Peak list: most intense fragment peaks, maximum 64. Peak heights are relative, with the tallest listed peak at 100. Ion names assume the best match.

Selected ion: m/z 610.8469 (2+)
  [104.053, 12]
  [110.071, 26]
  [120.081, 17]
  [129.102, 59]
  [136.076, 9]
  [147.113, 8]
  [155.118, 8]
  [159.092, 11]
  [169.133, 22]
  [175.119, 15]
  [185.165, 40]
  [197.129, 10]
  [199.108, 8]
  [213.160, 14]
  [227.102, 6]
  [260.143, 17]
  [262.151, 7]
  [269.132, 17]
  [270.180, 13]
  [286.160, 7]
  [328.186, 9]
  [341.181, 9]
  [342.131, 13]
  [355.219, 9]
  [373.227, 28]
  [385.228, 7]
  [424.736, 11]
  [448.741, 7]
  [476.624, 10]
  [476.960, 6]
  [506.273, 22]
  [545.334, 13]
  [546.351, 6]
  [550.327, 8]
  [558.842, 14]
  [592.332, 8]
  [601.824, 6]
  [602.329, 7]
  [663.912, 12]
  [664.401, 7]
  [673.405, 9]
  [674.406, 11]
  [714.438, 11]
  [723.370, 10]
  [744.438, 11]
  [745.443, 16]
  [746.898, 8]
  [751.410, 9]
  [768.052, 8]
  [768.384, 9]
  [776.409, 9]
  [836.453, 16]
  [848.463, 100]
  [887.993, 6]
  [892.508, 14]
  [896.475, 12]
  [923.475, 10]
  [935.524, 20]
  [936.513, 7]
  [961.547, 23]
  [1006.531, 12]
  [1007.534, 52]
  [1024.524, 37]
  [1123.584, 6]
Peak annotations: y1 +R at 175.12, y7 at 751.41, y8 +P at 848.46, y8++ at 424.74, y9 +L at 961.55, b2 +MK at 260.14, b3 +L at 373.23, b3-H2O at 355.22, precursor-NH3++ at 602.33, immonium M at 104.05, immonium F at 120.08
Interpretation: MKLPSFITAGR - 0.99
Monoisotopic mass: 1219.6747 Da; Mass error: +3.7 ppm; Explained intensity: 26%; From protein: LPS biosynthesis protein-like protein (Amuc_1750, B2UML2); Position in protein: 1-11; Taxon: Akkermansia muciniphila; Measured neutral mass: 1219.679 Da; Order not shown by the fragments: M1-K2, S5-G10

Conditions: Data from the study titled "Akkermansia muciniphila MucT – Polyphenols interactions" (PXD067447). Sample source (organism): Akkermansia muciniphila ATCC BAA-835. Sample conditions: strain: MucT (ATCC BAA-835); material: cells; medium: basal medium; treatment: vehicle control; time: 12 h. enzyme=trypsin. Note that the data were acquired on Orbitrap Exploris 480 with HCD fragmentation.